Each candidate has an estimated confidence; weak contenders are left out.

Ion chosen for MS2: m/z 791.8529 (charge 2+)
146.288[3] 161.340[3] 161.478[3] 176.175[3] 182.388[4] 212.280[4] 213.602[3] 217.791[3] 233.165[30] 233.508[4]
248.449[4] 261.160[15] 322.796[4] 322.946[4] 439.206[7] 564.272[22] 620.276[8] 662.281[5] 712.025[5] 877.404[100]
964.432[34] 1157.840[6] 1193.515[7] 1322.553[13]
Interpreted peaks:
- 233.165: a2+
- 261.160: b2+
- 439.206: y9++
- 564.272: y6+
- 877.404: y9+
- 964.432: y10+
- 1193.515: y12+
- 1322.553: y13+
Best hit: LFENDSPSEGSTSGR - 90%
Modifications: none; Elemental formula: C64H99N19O28; Monoisotopic mass: 1581.6907 Da; Explained intensity: 77%; Cleavages seen: 5 of 14; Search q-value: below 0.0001; Protein's organism: Mus musculus; Residues whose order the peaks leave open: L1-F2, N4-D5, P7-E9, G10-R15

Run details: Species sampled: Mus musculus. Sample conditions: material: RNA pull-down eluate from differentiated neuronal cell lysate; extract: desthiobiotinylated RNA affinity purification. enzyme=trypsin. Instrument of acquisition: Q Exactive HF. Note that fragments of known charge are reported as if singly charged.